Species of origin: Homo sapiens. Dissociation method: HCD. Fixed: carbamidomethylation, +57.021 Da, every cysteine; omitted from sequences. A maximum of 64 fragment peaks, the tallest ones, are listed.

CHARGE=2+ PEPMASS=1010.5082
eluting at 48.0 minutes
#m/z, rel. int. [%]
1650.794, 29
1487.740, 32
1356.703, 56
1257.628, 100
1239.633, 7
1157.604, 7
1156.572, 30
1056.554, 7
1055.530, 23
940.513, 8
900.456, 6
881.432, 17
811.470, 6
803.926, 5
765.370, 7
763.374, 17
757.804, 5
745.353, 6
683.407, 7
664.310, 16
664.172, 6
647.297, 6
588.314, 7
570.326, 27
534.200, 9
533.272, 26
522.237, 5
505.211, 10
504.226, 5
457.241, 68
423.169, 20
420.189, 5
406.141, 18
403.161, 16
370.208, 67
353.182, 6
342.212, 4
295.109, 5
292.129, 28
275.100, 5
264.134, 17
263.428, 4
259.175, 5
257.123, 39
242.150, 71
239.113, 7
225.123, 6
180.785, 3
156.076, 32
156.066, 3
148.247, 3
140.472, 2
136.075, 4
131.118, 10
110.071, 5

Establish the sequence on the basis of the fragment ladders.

Taking the precursor at m/z 1010.5082 with its charge of 2+, we get a neutral mass of 2019.002 Da.

y series from the C-terminal end, starting value H2O + H+ (19.018):
y1 156.076: +137.058 = H
y2 257.123: +101.047 = T
y4 457.241: +200.118 = possibly L/I + S, or T + V (order not shown)
y5 570.326: +113.085 = L/I
y6 683.407: +113.081 = L/I
y7 811.470: +128.063 = Q
y8 940.513: +129.043 = E
y9 1055.530: +115.017 = D
y10 1156.572: +101.042 = T
y11 1257.628: +101.056 = T
y12 1356.703: +99.075 = V
y13 1487.740: +131.037 = M
Whole peptide (MH+) minus the last y ion: 532.27 = an unread stretch

With a proton (1.007) as the starting point, the b ladder from the N-terminus reads:
b2 242.150: +241.143 = possibly L/I + Q (order not shown)
b3 370.208: +128.058 = Q
b4 533.272: +163.064 = Y
b5 664.310: +131.038 = M
b6 763.374: +99.064 = V
b ion 1650.794: +887.420 = an unread stretch
MH+ - H2O - last b ion: 351.20 = an unread stretch

The complement of y 457.241 lies 87.02 from b 1650.794: S
The complement of y 257.123 lies 113.10 from b 1650.794: L/I

Reading, N- to C-terminus: {241.143}QYMVTTDEQLLSLTH (unresolved stretches are given as masses). I and L are not distinguished.

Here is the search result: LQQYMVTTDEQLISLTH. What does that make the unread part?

- LQ: calculated 241.143, observed 241.143
Peptide mass: 2018.998 Da (calculated).

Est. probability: 99%
Peak labels: imm(H) at 110.071, imm(Y) at 136.075, y1 at 156.076, b2-NH3 at 225.123, y2-H2O at 239.113, b2 at 242.150, y2 at 257.123, internal QY-CO at 264.134, internal QY at 292.129, internal YM at 295.109, a3 at 342.212, b3-NH3 at 353.182, b3 at 370.208, internal QQY at 420.189, internal QYM at 423.169, y4 at 457.241, internal QYMV at 522.237, b4 at 533.272, y5 at 570.326, b5-NH3 at 647.297, b5 at 664.310, y6 at 683.407, b6 at 763.374, y7 at 811.470, y15-NH3²⁺ at 881.432, y8 at 940.513, y9 at 1055.530, y10 at 1156.572, y11-H2O at 1239.633, y11 at 1257.628, y12 at 1356.703, y13 at 1487.740, b14 at 1650.794